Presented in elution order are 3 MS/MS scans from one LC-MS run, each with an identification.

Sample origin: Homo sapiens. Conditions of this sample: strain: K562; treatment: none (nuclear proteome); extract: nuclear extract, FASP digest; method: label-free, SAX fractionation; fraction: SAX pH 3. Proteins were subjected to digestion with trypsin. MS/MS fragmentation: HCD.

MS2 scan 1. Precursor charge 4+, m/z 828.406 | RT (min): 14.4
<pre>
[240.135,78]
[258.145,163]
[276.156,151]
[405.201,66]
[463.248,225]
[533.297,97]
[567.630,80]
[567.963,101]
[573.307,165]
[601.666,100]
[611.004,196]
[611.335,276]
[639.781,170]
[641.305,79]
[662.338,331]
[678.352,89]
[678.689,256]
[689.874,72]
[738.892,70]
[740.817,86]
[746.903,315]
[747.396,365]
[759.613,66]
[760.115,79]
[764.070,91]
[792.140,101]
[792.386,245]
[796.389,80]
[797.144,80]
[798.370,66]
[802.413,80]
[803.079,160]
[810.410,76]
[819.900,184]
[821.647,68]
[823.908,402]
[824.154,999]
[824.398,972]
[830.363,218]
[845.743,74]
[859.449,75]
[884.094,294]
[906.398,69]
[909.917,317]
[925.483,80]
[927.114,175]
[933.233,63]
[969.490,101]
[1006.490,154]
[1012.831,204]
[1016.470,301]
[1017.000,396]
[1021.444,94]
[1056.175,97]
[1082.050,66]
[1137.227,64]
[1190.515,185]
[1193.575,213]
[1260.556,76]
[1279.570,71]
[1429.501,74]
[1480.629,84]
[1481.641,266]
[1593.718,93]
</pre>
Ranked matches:
#1 RRPEEKEPEKVNPQISDEKDEDEKEEK, probability 0.99
Bond coverage: 13 of 26
Observed mass: 3309.595 Da
Order taken from the database: R1-E7, P8-K10, P13-Q14, S16-D17, E18-K19, E21-D22, E26-K27
What each peak is:
276.156 y_2 +EK
405.201 y_3 +E
533.297 y_4 +K
662.338 y_5 +E
906.398 y_7 +ED
1021.444 y_8 +D
639.781 y_10²⁺ +EK
1480.629 y_12 +SD
740.817 y_12²⁺
1593.718 y_13 +I
909.917 y_15²⁺ +PQ
1016.470 y_17²⁺ +VN
1193.575 y_20²⁺ +PEK
925.483 b_7
463.248 b_7²⁺
689.874 b_11²⁺
746.903 b_12²⁺ +N
859.449 b_14²⁺ +PQ
573.307 b_14³⁺
611.004 b_15³⁺ +I
678.352 b_17³⁺ +SD
764.070 b_19³⁺ +EK
802.413 b_20³⁺ +D
969.490 b_24³⁺
258.145 y_2-H2O
1260.556 y_10-H2O
823.908 parent-H2O⁴⁺
824.154 parent-NH3⁴⁺
611.335 b_15³⁺+i
824.398 parent-NH3⁴⁺+i

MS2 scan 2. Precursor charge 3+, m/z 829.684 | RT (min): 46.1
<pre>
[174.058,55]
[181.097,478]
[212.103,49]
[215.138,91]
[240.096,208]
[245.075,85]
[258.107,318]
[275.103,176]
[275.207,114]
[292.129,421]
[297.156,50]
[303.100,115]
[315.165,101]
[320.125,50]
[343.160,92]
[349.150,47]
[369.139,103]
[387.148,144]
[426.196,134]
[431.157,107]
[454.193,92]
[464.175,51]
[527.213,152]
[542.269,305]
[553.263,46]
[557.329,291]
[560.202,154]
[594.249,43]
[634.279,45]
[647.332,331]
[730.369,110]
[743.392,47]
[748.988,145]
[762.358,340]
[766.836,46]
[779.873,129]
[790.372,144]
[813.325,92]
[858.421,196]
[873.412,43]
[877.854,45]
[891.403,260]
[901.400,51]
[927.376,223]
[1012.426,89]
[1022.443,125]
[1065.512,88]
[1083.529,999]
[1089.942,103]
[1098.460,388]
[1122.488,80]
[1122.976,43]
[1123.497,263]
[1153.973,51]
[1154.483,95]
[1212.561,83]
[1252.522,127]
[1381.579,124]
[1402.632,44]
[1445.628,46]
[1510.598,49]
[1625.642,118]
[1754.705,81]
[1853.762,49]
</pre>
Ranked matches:
#1 YQGDGIVEDEEETMEN(+0.98)NEEKK, probability 0.95
Bond coverage: 15 of 20
Observed mass: 2486.030 Da
Order taken from the database: Y1-Q2, G5-I6, N17-E19
What each peak is:
275.207 y_2 +KK
647.332 y_5 +NEE
762.358 y_6 +N(+0.98)
891.403 y_7 +E
1022.443 y_8 +M
1123.497 y_9 +T
1252.522 y_10 +E
1381.579 y_11 +E
1510.598 y_12 +E
1625.642 y_13 +D
813.325 y_13²⁺
1754.705 y_14 +E
877.854 y_14²⁺
1853.762 y_15 +V
927.376 y_15²⁺
1012.426 y_17²⁺ +GI
1098.460 y_19²⁺ +GD
292.129 b_2 +YQ
349.150 b_3 +G
464.175 b_4 +D
634.279 b_6 +GI
315.165 y_5-H2O²⁺
1089.942 y_19-NH3²⁺
1153.973 y_20-NH3²⁺
275.103 b_2-NH3
245.075 int(ED)
343.160 int(GDGI)
1154.483 y_20-NH3²⁺+i

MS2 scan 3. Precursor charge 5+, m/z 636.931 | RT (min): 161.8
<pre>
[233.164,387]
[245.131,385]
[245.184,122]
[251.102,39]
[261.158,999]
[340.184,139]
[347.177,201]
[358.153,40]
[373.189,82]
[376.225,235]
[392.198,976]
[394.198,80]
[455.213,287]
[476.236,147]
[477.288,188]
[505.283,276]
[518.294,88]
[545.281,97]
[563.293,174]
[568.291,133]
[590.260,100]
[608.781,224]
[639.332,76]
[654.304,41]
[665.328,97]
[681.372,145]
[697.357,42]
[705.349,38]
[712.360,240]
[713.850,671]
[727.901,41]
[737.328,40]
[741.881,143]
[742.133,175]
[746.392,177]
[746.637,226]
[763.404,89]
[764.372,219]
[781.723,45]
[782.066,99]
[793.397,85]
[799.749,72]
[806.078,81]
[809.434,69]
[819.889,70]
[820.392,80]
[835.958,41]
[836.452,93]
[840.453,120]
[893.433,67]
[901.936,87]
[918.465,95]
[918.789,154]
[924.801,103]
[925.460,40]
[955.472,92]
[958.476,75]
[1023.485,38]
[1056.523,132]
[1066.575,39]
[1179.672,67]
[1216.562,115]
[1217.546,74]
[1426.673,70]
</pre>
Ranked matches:
#1 AQPLEDLAGLKELFQTPIC(+57.02)TDKPTTHEK, probability 0.90
Bond coverage: 13 of 27
Observed mass: 3179.619 Da
Order taken from the database: A1-D6, L7-A8, G9-E12, P23-K28
What each peak is:
712.360 y_6
840.453 y_7 +K
955.472 y_8 +D
1056.523 y_9 +T
1216.562 y_10 +C(+57.02)
608.781 y_10²⁺
665.328 y_11²⁺ +I
1426.673 y_12 +P
713.850 y_12²⁺
476.236 y_12³⁺
764.372 y_13²⁺ +T
901.936 y_15²⁺ +FQ
958.476 y_16²⁺ +L
781.723 y_20³⁺
654.304 b_6
763.404 b_14²⁺
819.889 y_14-NH3²⁺
893.433 y_15-NH3²⁺
681.372 b_13-NH3²⁺
340.184 int(PLE)
455.213 int(PLED)
518.294 int(KELF)
568.291 int(PLEDL)
639.332 int(PLEDLA)
820.392 y_14-NH3²⁺+i